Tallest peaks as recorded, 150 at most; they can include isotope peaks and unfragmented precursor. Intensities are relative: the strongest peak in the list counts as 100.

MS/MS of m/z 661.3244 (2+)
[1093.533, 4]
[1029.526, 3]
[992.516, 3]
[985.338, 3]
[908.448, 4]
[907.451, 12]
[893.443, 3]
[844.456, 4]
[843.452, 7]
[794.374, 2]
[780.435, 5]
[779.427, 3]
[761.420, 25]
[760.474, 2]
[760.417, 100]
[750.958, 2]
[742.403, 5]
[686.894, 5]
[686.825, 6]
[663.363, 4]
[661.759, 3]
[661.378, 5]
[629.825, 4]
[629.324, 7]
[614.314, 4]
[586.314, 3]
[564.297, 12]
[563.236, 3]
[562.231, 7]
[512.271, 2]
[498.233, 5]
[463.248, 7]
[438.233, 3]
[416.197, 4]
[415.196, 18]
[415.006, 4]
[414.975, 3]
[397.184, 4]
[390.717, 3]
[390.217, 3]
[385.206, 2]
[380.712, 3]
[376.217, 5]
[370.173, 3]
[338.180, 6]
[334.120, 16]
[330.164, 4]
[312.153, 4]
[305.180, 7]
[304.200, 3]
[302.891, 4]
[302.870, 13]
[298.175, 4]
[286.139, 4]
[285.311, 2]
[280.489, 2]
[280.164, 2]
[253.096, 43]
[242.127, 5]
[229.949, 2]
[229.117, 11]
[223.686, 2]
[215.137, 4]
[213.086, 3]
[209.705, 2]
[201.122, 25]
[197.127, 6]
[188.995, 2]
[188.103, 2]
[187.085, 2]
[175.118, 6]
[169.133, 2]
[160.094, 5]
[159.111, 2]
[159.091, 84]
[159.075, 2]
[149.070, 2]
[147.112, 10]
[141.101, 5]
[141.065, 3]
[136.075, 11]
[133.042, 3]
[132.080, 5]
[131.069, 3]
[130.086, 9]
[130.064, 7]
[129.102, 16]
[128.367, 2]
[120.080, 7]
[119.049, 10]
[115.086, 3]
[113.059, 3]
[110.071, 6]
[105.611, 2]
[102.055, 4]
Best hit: DIWM(ox)PVTSASAK (prob. 99%)
PTMs: oxidation on M4 | Elemental formula: C58H92N14O19S | Calculated monoisotopic mass: 1320.6384 Da | Precursor error: -3.1 ppm | Intensity explained: 63% | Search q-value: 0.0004 | From protein: Titin (Ttn, A2ASS6) | Position in protein: 18746-18757 | Species: Mus musculus | Measured neutral mass: 1320.634 Da | Residues the ladder does not order: D1-I2, S10-A11
Peak identities: 760.417 y8, 159.091 imm(W), 761.420 y8 iso1, 201.122 a2, 415.196 b3, 334.120 internal-WM(ox), 129.102 y1-H2O, 564.297 y6, 907.451 y9, 229.117 b2, 147.112 y1, 130.086 y1-NH3, 305.180 y3, 562.231 b4, 843.452 y9-CH4SO, 463.248 y5, 629.324 precursor-CH4SO++, 197.127 internal-PV, 376.217 y4, 742.403 y8-H2O, 160.094 imm(W) iso1, 498.233 b4-CH4SO, 663.363 y7, 397.184 b3-H2O, 844.456 y9-CH4SO iso1, 908.448 y9 iso1, 629.825 precursor-CH4SO++ iso1, 416.197 b3 iso1, 1093.533 y10, 298.175 internal-PVT, 141.065 internal-SA-H2O, 563.236 b4 iso1, 380.712 y8++, 1029.526 y10-CH4SO, 159.075 internal-SA, 169.133 internal-PV-CO, 385.206 internal-PVTS, 280.164 internal-PVT-H2O

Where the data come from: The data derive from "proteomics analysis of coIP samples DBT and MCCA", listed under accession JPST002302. Sample origin: Mus musculus. Experimental condition: treatment: anti-DBT antibody pull-down. The enzyme used for digestion was trypsin. For these measurements the instrument was Q Exactive and fragmentation was done by HCD.